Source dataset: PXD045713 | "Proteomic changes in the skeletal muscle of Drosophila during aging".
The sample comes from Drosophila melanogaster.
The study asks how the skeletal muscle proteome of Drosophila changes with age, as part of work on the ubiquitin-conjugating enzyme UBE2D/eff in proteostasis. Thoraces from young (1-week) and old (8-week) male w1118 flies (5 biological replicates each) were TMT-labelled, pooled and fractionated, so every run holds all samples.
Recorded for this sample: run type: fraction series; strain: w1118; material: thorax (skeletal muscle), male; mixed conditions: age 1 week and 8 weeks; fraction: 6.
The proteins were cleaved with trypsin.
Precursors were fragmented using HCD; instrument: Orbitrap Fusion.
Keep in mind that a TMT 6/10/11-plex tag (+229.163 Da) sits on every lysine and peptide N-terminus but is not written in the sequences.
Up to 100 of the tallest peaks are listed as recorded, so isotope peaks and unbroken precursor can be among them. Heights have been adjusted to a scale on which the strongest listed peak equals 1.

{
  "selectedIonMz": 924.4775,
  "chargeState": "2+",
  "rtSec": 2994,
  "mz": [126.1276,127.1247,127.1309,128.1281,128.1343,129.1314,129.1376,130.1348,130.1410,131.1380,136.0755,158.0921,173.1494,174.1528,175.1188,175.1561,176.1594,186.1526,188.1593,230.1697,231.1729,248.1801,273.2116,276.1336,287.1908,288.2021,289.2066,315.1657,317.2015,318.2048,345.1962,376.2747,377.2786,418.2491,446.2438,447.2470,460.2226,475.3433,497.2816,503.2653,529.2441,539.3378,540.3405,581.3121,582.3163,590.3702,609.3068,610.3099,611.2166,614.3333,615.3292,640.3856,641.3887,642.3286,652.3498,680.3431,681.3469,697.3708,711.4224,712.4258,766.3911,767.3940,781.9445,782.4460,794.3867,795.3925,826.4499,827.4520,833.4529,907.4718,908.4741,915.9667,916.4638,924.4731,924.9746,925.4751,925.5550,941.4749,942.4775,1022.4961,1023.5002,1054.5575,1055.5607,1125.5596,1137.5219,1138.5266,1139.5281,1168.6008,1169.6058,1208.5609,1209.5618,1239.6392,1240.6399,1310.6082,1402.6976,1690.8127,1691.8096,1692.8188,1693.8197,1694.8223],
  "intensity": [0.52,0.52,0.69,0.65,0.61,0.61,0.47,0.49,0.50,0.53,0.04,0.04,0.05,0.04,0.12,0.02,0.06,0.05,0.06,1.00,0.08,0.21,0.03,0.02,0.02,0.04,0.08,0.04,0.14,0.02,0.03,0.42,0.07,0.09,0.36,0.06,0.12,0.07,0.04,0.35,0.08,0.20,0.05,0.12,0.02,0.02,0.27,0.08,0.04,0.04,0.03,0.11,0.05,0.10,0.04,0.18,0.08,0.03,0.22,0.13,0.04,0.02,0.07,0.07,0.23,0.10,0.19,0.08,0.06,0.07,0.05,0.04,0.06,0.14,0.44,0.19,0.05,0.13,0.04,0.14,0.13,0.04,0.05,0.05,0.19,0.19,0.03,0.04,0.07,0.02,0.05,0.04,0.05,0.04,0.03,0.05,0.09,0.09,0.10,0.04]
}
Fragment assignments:
y1 +K	376.2747
y2 +Y	539.3378
y3 +T	640.3856
y4 +A	711.4224
y5 +D	826.4499
y6 +D	941.4749
y7 +L	1054.5575
y8 +N	1168.6008
y9 +A	1239.6392
y10 +Y	1402.6976
b1 +S	317.2015
b2 +E	446.2438
b3 +Y	609.3068
b4 +A	680.3431
b5 +N	794.3867
b6 +L	907.4718
b7 +D	1022.4961
b8 +D	1137.5219
b9 +A	1208.5609
a1	289.2066
a2	418.2491
a3	581.3121
a4	652.3498
a5	766.3911
parent-NH3 2+	915.9667
parent 2+	924.4731
Imm-Y	136.0755
intact tag	230.1697
reporter ion	126.1276
reporter ion	127.1247
reporter ion	127.1309
reporter ion	128.1281
reporter ion	128.1343
reporter ion	129.1314
reporter ion	129.1376
reporter ion	130.1348
reporter ion	130.1410
reporter ion	131.1380
intact tag isotope	231.1729
b1 isotope	318.2048
y1 isotope	377.2786
b2 isotope	447.2470
y2 isotope	540.3405
a3 isotope	582.3163
b3 isotope	610.3099
y3 isotope	641.3887
b4 isotope	681.3469
y4 isotope	712.4258
a5 isotope	767.3940
b5 isotope	795.3925
y5 isotope	827.4520
b6 isotope	908.4741
parent-NH3 2+ isotope	916.4638
y6 isotope	942.4775
b7 isotope	1023.5002
b8 isotope	1138.5266
b8 2nd isotope	1139.5281
y9 isotope	1240.6399
Best candidate: SEYANLDDATYK (confidence 0.99)
Monoisotopic mass: 1846.9355 Da; Intensity explained: 78%; Bonds covered: 11 of 11; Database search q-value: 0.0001; Neutral mass: 1846.940 Da; Order taken from the database: none